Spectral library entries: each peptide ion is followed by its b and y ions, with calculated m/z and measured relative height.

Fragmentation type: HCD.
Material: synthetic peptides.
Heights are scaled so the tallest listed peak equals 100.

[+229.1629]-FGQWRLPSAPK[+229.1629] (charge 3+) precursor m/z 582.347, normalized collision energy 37
* mz:1272.705 | int:5 | ion:b9
* mz:904.499 | int:2 | ion:b5
* mz:841.534 | int:16 | ion:y6
* mz:748.398 | int:11 | ion:b4
* mz:728.450 | int:71 | ion:y5
* mz:684.901 | int:22 | ion:y10^2+
* mz:656.390 | int:4 | ion:y9^2+
* mz:636.856 | int:9 | ion:b9^2+
* mz:631.398 | int:20 | ion:y4
* mz:601.338 | int:9 | ion:b8^2+
* mz:592.361 | int:5 | ion:y8^2+
* mz:562.319 | int:51 | ion:b3
* mz:544.366 | int:20 | ion:y3
* mz:509.295 | int:11 | ion:b6^2+
* mz:499.321 | int:2 | ion:y7^2+
* mz:473.328 | int:100 | ion:y2
* mz:452.753 | int:78 | ion:b5^2+
* mz:434.260 | int:9 | ion:b2
* mz:421.271 | int:2 | ion:y6^2+
* mz:377.239 | int:16 | ion:b1
* mz:376.276 | int:18 | ion:y1
* mz:364.729 | int:16 | ion:y5^2+
* mz:316.202 | int:11 | ion:y4^2+
* mz:237.168 | int:13 | ion:y2^2+

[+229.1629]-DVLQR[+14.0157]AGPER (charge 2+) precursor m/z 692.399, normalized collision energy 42
* mz:1209.679 | int:19 | ion:b9
* mz:983.584 | int:5 | ion:b7
* mz:855.525 | int:4 | ion:b5
* mz:685.408 | int:30 | ion:b4
* mz:605.343 | int:26 | ion:b9^2+
* mz:557.350 | int:47 | ion:b3
* mz:529.273 | int:35 | ion:y5
* mz:520.304 | int:77 | ion:y9^2+
* mz:492.295 | int:6 | ion:b7^2+
* mz:470.770 | int:5 | ion:y8^2+
* mz:458.236 | int:21 | ion:y4
* mz:444.266 | int:45 | ion:b2
* mz:428.266 | int:6 | ion:b5^2+
* mz:401.214 | int:8 | ion:y3
* mz:345.197 | int:83 | ion:b1
* mz:304.162 | int:8 | ion:y2
* mz:175.119 | int:100 | ion:y1

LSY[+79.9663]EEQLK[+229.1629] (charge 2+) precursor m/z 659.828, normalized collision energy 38
* mz:1205.565 | int:2 | ion:y7
* mz:1118.533 | int:7 | ion:y6
* mz:875.504 | int:23 | ion:y5
* mz:746.461 | int:34 | ion:y4
* mz:702.238 | int:3 | ion:b5
* mz:617.418 | int:41 | ion:y3
* mz:573.196 | int:10 | ion:b4
* mz:489.360 | int:64 | ion:y2
* mz:444.153 | int:13 | ion:b3
* mz:376.276 | int:100 | ion:y1
* mz:201.123 | int:12 | ion:b2

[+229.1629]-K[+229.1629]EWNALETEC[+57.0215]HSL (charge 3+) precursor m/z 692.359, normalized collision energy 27
* mz:928.972 | int:3 | ion:b11^2+
* mz:875.356 | int:5 | ion:y7
* mz:860.442 | int:100 | ion:b10^2+
* mz:780.427 | int:98 | ion:b9^2+
* mz:746.314 | int:8 | ion:y6
* mz:715.906 | int:33 | ion:b8^2+
* mz:665.382 | int:58 | ion:b7^2+
* mz:645.266 | int:3 | ion:y5
* mz:600.861 | int:30 | ion:b6^2+
* mz:544.319 | int:22 | ion:b5^2+
* mz:516.224 | int:19 | ion:y4
* mz:508.800 | int:16 | ion:b4^2+
* mz:451.779 | int:6 | ion:b3^2+
* mz:358.739 | int:12 | ion:b2^2+
* mz:356.193 | int:33 | ion:y3
* mz:294.218 | int:3 | ion:b1^2+
* mz:219.134 | int:12 | ion:y2
* mz:132.102 | int:3 | ion:y1
* mz:110.071 | int:77 | ion:imm. H

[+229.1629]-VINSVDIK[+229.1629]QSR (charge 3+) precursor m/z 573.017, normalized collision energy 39
* mz:1388.806 | int:2 | ion:y10
* mz:1275.722 | int:3 | ion:y9
* mz:1161.679 | int:1 | ion:y8
* mz:1074.647 | int:1 | ion:y7
* mz:975.578 | int:4 | ion:y6
* mz:970.577 | int:2 | ion:b7
* mz:860.552 | int:4 | ion:y5
* mz:857.493 | int:30 | ion:b6
* mz:771.966 | int:15 | ion:b10^2+
* mz:747.467 | int:2 | ion:y4
* mz:742.466 | int:5 | ion:b5
* mz:728.450 | int:6 | ion:b9^2+
* mz:694.907 | int:29 | ion:y10^2+
* mz:664.421 | int:14 | ion:b8^2+
* mz:643.398 | int:21 | ion:b4
* mz:638.365 | int:11 | ion:y9^2+
* mz:581.343 | int:5 | ion:y8^2+
* mz:556.366 | int:16 | ion:b3
* mz:537.827 | int:3 | ion:y7^2+
* mz:488.293 | int:7 | ion:y6^2+
* mz:442.323 | int:15 | ion:b2
* mz:430.779 | int:100 | ion:y5^2+
* mz:390.210 | int:4 | ion:y3
* mz:374.237 | int:3 | ion:y4^2+
* mz:329.239 | int:32 | ion:b1
* mz:262.151 | int:5 | ion:y2
* mz:175.119 | int:23 | ion:y1

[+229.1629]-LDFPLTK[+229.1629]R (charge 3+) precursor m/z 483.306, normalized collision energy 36
* mz:1105.657 | int:2 | ion:y7
* mz:990.630 | int:2 | ion:y6
* mz:916.534 | int:2 | ion:b6
* mz:843.561 | int:7 | ion:y5
* mz:815.486 | int:6 | ion:b5
* mz:746.509 | int:2 | ion:y4
* mz:702.402 | int:2 | ion:b4
* mz:637.400 | int:15 | ion:b7^2+
* mz:633.424 | int:2 | ion:y3
* mz:605.350 | int:45 | ion:b3
* mz:553.332 | int:8 | ion:y7^2+
* mz:495.819 | int:100 | ion:y6^2+
* mz:458.281 | int:73 | ion:b2
* mz:422.284 | int:12 | ion:y5^2+
* mz:373.758 | int:1 | ion:y4^2+
* mz:343.254 | int:7 | ion:b1
* mz:317.216 | int:2 | ion:y3^2+
* mz:266.692 | int:1 | ion:y2^2+
* mz:175.119 | int:22 | ion:y1

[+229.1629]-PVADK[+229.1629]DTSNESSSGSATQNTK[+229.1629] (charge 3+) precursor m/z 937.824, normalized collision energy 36
* mz:1727.824 | int:15 | ion:y15
* mz:1296.659 | int:26 | ion:y11
* mz:1272.720 | int:14 | ion:b8
* mz:1209.627 | int:26 | ion:y10
* mz:1193.590 | int:20 | ion:y19^2+
* mz:1122.595 | int:26 | ion:y9
* mz:1100.558 | int:36 | ion:y17^2+
* mz:1047.024 | int:21 | ion:b17^2+
* mz:1035.563 | int:39 | ion:y8
* mz:996.500 | int:17 | ion:b16^2+
* mz:960.981 | int:32 | ion:b15^2+
* mz:917.465 | int:27 | ion:b14^2+
* mz:891.510 | int:24 | ion:y6
* mz:845.438 | int:17 | ion:b12^2+
* mz:820.473 | int:35 | ion:y5
* mz:801.922 | int:17 | ion:b11^2+
* mz:758.406 | int:47 | ion:b10^2+
* mz:719.425 | int:26 | ion:y4
* mz:693.885 | int:23 | ion:b9^2+
* mz:612.355 | int:56 | ion:b4
* mz:593.348 | int:14 | ion:b7^2+
* mz:591.366 | int:58 | ion:y3
* mz:542.824 | int:100 | ion:b6^2+
* mz:497.328 | int:17 | ion:b3
* mz:485.310 | int:15 | ion:b5^2+
* mz:477.323 | int:33 | ion:y2
* mz:426.291 | int:23 | ion:b2
* mz:376.276 | int:50 | ion:y1

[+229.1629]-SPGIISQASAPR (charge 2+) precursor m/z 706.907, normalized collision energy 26
* mz:1238.694 | int:2 | ion:b11
* mz:1141.641 | int:15 | ion:b10
* mz:1096.611 | int:100 | ion:y11
* mz:1070.604 | int:6 | ion:b9
* mz:983.572 | int:2 | ion:b8
* mz:942.537 | int:2 | ion:y9
* mz:912.535 | int:4 | ion:b7
* mz:829.453 | int:12 | ion:y8
* mz:784.477 | int:3 | ion:b6
* mz:716.369 | int:12 | ion:y7
* mz:697.445 | int:15 | ion:b5
* mz:584.361 | int:13 | ion:b4
* mz:548.809 | int:18 | ion:y11^2+
* mz:501.278 | int:3 | ion:y5
* mz:471.276 | int:3 | ion:b3
* mz:430.241 | int:3 | ion:y4
* mz:343.209 | int:3 | ion:y3
* mz:317.202 | int:100 | ion:b1
* mz:272.172 | int:9 | ion:y2
* mz:175.119 | int:4 | ion:y1

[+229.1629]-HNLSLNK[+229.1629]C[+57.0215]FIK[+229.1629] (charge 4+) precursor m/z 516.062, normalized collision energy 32
* mz:796.459 | int:25 | ion:y4
* mz:794.472 | int:4 | ion:b5
* mz:790.984 | int:5 | ion:y9^2+
* mz:786.940 | int:6 | ion:b9^2+
* mz:734.442 | int:58 | ion:y8^2+
* mz:713.405 | int:9 | ion:b8^2+
* mz:690.926 | int:52 | ion:y7^2+
* mz:681.388 | int:26 | ion:b4
* mz:636.428 | int:24 | ion:y3
* mz:634.383 | int:100 | ion:y6^2+
* mz:633.390 | int:18 | ion:b7^2+
* mz:594.356 | int:12 | ion:b3
* mz:577.362 | int:34 | ion:y5^2+
* mz:524.962 | int:2 | ion:b9^3+
* mz:489.360 | int:48 | ion:y2
* mz:481.272 | int:38 | ion:b2
* mz:475.939 | int:6 | ion:b8^3+
* mz:454.761 | int:7 | ion:b6^2+
* mz:422.596 | int:21 | ion:b7^3+
* mz:398.733 | int:1 | ion:y4^2+
* mz:397.740 | int:5 | ion:b5^2+
* mz:376.276 | int:81 | ion:y1
* mz:367.229 | int:21 | ion:b1
* mz:341.198 | int:43 | ion:b4^2+
* mz:297.682 | int:34 | ion:b3^2+
* mz:245.184 | int:2 | ion:y2^2+
* mz:241.140 | int:44 | ion:b2^2+
* mz:184.118 | int:2 | ion:b1^2+

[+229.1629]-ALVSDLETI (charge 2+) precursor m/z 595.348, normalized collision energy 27
* mz:1058.593 | int:7 | ion:b8
* mz:957.545 | int:100 | ion:b7
* mz:828.503 | int:52 | ion:b6
* mz:715.419 | int:71 | ion:b5
* mz:600.392 | int:7 | ion:b4
* mz:513.360 | int:14 | ion:b3
* mz:414.291 | int:2 | ion:b2
* mz:362.192 | int:4 | ion:y3
* mz:233.150 | int:88 | ion:y2
* mz:132.102 | int:12 | ion:y1

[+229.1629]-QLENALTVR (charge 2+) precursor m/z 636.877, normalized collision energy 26
* mz:1098.636 | int:33 | ion:b8
* mz:999.567 | int:39 | ion:b7
* mz:915.526 | int:65 | ion:y8
* mz:898.520 | int:46 | ion:b6
* mz:802.442 | int:29 | ion:y7
* mz:785.435 | int:35 | ion:b5
* mz:714.398 | int:20 | ion:b4
* mz:673.399 | int:30 | ion:y6
* mz:600.355 | int:32 | ion:b3
* mz:559.356 | int:8 | ion:y5
* mz:471.313 | int:26 | ion:b2
* mz:375.235 | int:8 | ion:y3
* mz:358.229 | int:52 | ion:b1
* mz:274.187 | int:6 | ion:y2
* mz:175.119 | int:100 | ion:y1

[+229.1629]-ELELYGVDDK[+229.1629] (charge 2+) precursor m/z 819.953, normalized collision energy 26
* mz:1280.694 | int:19 | ion:y9
* mz:1263.631 | int:49 | ion:b9
* mz:1167.609 | int:16 | ion:y8
* mz:1148.604 | int:40 | ion:b8
* mz:1038.567 | int:29 | ion:y7
* mz:1033.577 | int:15 | ion:b7
* mz:934.508 | int:13 | ion:b6
* mz:925.483 | int:42 | ion:y6
* mz:877.487 | int:47 | ion:b5
* mz:762.419 | int:57 | ion:y5
* mz:714.424 | int:52 | ion:b4
* mz:705.398 | int:8 | ion:y4
* mz:606.330 | int:22 | ion:y3
* mz:601.339 | int:58 | ion:b3
* mz:491.303 | int:66 | ion:y2
* mz:472.297 | int:25 | ion:b2
* mz:376.276 | int:100 | ion:y1
* mz:359.213 | int:38 | ion:b1

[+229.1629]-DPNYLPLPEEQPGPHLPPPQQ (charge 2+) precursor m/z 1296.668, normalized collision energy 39
* mz:1525.774 | int:4 | ion:b11
* mz:1397.715 | int:4 | ion:b10
* mz:1268.672 | int:3 | ion:b9
* mz:1195.622 | int:7 | ion:y11
* mz:1067.563 | int:2 | ion:y10
* mz:1042.577 | int:29 | ion:b7
* mz:957.483 | int:11 | ion:b15^2+
* mz:929.493 | int:10 | ion:b6
* mz:832.440 | int:60 | ion:b5
* mz:719.356 | int:52 | ion:b4
* mz:679.377 | int:2 | ion:y6
* mz:566.293 | int:65 | ion:y5
* mz:556.293 | int:22 | ion:b3
* mz:469.241 | int:100 | ion:y4
* mz:442.250 | int:3 | ion:b2
* mz:372.188 | int:34 | ion:y3
* mz:345.197 | int:60 | ion:b1
* mz:275.135 | int:6 | ion:y2
* mz:147.076 | int:2 | ion:y1

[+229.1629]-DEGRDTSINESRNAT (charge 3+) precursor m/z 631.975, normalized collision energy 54
* mz:991.480 | int:3 | ion:y9
* mz:904.448 | int:3 | ion:y8
* mz:903.437 | int:3 | ion:b6
* mz:802.389 | int:2 | ion:b5
* mz:791.364 | int:6 | ion:y7
* mz:775.364 | int:2 | ion:y14^2+
* mz:687.362 | int:5 | ion:b4
* mz:677.321 | int:2 | ion:y6
* mz:673.823 | int:2 | ion:b10^2+
* mz:609.302 | int:12 | ion:b9^2+
* mz:552.280 | int:3 | ion:b8^2+
* mz:548.279 | int:40 | ion:y5
* mz:531.261 | int:37 | ion:b3
* mz:496.244 | int:6 | ion:y9^2+
* mz:495.738 | int:17 | ion:b7^2+
* mz:474.240 | int:44 | ion:b2
* mz:461.247 | int:5 | ion:y4
* mz:452.728 | int:3 | ion:y8^2+
* mz:452.222 | int:5 | ion:b6^2+
* mz:401.698 | int:21 | ion:b5^2+
* mz:345.197 | int:100 | ion:b1
* mz:344.185 | int:15 | ion:b4^2+
* mz:305.146 | int:1 | ion:y3
* mz:191.103 | int:4 | ion:y2
* mz:120.066 | int:18 | ion:y1